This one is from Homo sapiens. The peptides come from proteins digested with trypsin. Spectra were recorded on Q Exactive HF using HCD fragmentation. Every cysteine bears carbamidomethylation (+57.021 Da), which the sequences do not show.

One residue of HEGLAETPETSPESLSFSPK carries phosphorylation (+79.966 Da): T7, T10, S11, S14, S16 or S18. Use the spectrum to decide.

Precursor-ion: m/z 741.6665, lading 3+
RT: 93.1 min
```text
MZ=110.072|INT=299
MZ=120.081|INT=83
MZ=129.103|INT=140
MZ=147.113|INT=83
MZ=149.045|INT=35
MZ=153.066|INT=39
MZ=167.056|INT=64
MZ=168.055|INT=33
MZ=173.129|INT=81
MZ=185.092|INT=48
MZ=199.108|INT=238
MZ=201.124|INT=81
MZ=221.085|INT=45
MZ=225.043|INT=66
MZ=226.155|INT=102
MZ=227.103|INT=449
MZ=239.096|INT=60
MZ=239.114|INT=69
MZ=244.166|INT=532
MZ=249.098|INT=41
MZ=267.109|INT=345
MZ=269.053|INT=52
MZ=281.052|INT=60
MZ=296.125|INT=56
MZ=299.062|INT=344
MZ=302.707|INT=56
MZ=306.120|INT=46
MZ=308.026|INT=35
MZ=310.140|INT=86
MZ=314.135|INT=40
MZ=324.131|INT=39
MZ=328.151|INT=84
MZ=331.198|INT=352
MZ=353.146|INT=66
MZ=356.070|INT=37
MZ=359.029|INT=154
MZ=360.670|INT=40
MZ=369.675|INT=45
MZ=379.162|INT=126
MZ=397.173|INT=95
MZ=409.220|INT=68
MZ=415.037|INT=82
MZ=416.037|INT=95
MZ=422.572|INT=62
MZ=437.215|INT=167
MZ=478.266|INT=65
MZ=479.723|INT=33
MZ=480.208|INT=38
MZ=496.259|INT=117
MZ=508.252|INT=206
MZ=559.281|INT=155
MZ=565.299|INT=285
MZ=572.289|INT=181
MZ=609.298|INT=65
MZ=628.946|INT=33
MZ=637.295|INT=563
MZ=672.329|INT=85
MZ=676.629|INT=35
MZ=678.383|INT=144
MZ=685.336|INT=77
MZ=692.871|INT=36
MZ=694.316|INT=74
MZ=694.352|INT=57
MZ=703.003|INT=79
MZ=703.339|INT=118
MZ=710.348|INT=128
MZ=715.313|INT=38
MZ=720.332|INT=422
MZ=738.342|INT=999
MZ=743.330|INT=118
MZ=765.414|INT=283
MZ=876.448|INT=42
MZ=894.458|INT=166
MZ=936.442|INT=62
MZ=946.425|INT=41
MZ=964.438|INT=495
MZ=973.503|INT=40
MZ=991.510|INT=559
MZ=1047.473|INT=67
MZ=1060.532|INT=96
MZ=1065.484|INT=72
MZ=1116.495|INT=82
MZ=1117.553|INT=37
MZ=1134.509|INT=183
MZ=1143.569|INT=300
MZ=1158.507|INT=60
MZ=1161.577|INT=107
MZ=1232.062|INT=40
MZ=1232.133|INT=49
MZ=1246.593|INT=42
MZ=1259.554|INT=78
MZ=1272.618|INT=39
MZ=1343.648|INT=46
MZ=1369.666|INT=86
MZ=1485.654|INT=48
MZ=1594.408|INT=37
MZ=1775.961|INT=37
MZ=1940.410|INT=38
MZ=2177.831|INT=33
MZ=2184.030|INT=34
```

The modification is placed on S11, which gives HEGLAETPETS[Phospho]PESLSFSPK. When tested against b10 at 1065.484 and y10 at 1158.507, the placement at S11 holds and the placement at T10 does not. Ion(s) y7 at 765.414, y8 at 894.458 and y9 at 991.510: match for S11, no match for S14. Ion evidence (b7 at 738.342, y13++ at 743.330 and b9 at 964.438) fits S11, not T7.

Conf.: firm, 99%
Ions assigned:
| m/z | ion |
|---|---|
| 147.113 | y1 |
| 244.166 | y2 |
| 331.198 | y3 |
| 478.266 | y4 |
| 565.299 | y5 |
| 678.383 | y6 |
| 765.414 | y7 |
| 894.458 | y8 |
| 991.510 | y9 |
| 496.259 | y9++ |
| 1158.507 | y10 |
| 1259.554 | y11 |
| 1485.654 | y13 |
| 743.330 | y13++ |
| 267.109 | b2 |
| 324.131 | b3 |
| 437.215 | b4 |
| 508.252 | b5 |
| 637.295 | b6 |
| 738.342 | b7 |
| 369.675 | b7++ |
| 964.438 | b9 |
| 1065.484 | b10 |
| 129.103 | y1-H2O |
| 226.155 | y2-H2O |
| 876.448 | y8-H2O |
| 973.503 | y9-H2O |
| 1060.532 | y10-H3PO4 |
| 1161.577 | y11-H3PO4 |
| 249.098 | b2-H2O |
| 306.120 | b3-H2O |
| 720.332 | b7-H2O |
| 360.670 | b7-H2O++ |
| 946.425 | b9-H2O |
| 1047.473 | b10-H2O |
| 1134.509 | b11-H3PO4 |
| 239.114 | a2 |
| 409.220 | a4 |
| 609.298 | a6 |
| 710.348 | a7 |
| 936.442 | a9 |
| 173.129 | internal SL-CO |
| 185.092 | internal SP |
| 199.108 | internal TP |
| 201.124 | internal SL |
| 227.103 | internal PE |
| 269.053 | internal TS[Phospho] |
| 296.125 | internal PES-H2O |
| 310.140 | internal ETP-H2O |
| 314.135 | internal PES |
| 328.151 | internal ETP |
| 110.072 | imm H |
| 120.081 | imm F |